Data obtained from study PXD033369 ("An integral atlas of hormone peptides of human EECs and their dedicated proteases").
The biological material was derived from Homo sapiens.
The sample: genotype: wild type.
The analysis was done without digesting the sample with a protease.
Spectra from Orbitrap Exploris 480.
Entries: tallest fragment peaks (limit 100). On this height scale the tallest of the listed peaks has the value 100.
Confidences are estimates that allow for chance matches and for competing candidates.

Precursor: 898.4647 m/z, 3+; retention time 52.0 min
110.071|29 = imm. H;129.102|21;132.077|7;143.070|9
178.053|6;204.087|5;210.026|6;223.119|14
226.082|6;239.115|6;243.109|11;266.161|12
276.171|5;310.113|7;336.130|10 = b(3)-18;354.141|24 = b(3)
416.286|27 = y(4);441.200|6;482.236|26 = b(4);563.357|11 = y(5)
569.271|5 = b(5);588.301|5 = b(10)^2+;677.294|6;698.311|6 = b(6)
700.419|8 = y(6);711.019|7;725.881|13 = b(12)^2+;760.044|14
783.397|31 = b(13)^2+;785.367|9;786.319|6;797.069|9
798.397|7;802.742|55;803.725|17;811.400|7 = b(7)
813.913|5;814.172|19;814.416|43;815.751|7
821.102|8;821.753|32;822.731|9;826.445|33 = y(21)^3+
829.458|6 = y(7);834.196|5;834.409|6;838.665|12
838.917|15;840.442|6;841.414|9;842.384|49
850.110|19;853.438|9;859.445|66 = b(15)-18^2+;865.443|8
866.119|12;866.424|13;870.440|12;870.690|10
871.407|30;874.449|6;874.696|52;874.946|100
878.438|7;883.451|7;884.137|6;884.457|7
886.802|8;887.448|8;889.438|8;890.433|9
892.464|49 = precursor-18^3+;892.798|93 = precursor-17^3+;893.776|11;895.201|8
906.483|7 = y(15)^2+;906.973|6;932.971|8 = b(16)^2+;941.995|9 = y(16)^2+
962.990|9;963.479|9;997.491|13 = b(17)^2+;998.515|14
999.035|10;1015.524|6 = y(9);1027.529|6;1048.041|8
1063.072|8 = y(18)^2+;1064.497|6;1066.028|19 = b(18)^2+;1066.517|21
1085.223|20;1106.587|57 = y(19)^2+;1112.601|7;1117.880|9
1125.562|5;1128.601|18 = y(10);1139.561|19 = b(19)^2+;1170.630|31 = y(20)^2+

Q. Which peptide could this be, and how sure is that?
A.
1. DTHKSEIAHRFKDLGEEHFKGLV, firm